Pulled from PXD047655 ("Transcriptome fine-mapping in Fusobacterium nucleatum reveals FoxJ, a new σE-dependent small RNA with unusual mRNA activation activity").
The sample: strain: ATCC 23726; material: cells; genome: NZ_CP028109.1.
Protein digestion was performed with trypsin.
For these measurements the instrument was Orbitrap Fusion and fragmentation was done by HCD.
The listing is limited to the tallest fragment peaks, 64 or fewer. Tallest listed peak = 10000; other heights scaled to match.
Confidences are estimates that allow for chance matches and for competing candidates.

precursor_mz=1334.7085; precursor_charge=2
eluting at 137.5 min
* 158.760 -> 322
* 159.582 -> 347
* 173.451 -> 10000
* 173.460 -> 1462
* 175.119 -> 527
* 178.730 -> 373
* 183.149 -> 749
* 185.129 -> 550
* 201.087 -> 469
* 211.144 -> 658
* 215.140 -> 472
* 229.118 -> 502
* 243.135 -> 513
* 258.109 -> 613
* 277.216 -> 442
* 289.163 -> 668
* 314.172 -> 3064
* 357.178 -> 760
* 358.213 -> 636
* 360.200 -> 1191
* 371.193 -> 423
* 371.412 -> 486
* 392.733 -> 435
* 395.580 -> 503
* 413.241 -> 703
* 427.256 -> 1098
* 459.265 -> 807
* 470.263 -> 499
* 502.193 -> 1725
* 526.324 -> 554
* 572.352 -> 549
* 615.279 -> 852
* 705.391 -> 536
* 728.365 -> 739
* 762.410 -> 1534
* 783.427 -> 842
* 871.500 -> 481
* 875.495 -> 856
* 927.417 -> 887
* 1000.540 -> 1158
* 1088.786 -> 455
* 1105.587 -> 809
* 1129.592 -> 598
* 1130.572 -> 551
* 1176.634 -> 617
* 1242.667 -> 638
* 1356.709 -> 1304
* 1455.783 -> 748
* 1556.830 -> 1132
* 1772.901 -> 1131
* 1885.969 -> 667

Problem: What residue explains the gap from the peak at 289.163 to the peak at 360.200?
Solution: Between the peaks lies a gap of 71.037, matching alanine (A), for which the residue mass is 71.037.

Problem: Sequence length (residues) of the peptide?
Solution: Residue count: 25.

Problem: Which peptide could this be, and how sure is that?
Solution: {"IAEIVQEISETVNLEEAEVIVAGGR": "almost certain"}

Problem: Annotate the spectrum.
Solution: 175.119 = y_1, 185.129 = b_2, 289.163 = y_3, 314.172 = b_3, 357.178 = int. VQE, 360.200 = y_4, 371.193 = int. QEI, 413.241 = int. AEIV, 427.256 = b_4, 459.265 = y_5, 470.263 = int. EIVQ, 526.324 = b_5, 572.352 = y_6, 783.427 = b_7, 871.500 = y_9, 1000.540 = y_10, 1129.592 = y_11, 1242.667 = y_12, 1356.709 = y_13, 1455.783 = y_14, 1556.830 = y_15, 1772.901 = y_17

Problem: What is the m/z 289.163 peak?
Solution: m/z 289.163 is y_3: the last 3 residues (GGR), charge 1+.

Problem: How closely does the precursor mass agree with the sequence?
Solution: Referenced to the computed m/z of 1334.7056, the error is +2.2 ppm.

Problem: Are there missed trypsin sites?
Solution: None present.

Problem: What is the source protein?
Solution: Electron transfer flavoprotein subunit alpha/FixB family protein (PSR69_08535, A0AAX3M9P0), residues 187 to 211.